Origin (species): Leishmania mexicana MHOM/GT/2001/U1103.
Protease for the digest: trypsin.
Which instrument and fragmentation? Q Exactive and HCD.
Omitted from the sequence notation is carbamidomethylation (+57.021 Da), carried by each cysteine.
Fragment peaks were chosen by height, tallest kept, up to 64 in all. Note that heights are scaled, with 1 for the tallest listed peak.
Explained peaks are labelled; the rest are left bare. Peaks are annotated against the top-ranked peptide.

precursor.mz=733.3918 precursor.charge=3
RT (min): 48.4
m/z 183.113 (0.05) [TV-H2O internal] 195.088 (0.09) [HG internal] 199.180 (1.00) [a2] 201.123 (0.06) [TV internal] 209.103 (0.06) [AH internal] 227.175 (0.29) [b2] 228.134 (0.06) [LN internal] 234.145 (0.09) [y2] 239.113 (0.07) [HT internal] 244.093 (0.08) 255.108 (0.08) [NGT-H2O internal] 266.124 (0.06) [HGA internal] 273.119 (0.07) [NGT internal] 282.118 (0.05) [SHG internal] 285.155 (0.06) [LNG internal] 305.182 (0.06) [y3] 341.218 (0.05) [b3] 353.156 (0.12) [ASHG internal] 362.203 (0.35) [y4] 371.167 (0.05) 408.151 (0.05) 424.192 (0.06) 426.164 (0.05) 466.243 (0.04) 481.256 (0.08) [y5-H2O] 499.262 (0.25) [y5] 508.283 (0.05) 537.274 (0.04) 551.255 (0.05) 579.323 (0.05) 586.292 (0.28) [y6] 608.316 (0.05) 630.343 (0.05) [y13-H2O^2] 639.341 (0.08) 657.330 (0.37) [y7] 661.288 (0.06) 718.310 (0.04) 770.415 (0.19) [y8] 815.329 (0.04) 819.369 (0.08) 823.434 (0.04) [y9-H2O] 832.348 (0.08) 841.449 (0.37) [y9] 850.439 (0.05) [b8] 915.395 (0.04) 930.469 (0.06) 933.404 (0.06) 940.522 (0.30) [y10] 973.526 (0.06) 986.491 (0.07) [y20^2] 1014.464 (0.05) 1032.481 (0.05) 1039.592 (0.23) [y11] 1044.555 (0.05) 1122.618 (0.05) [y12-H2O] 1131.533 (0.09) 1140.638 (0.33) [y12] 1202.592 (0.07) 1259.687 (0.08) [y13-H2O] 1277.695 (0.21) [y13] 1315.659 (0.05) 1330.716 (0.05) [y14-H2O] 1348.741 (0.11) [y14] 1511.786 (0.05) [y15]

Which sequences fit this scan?
LLNGTSTYAHTVVAIASHGASK
P(correct): 0.99

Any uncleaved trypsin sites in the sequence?
No, none.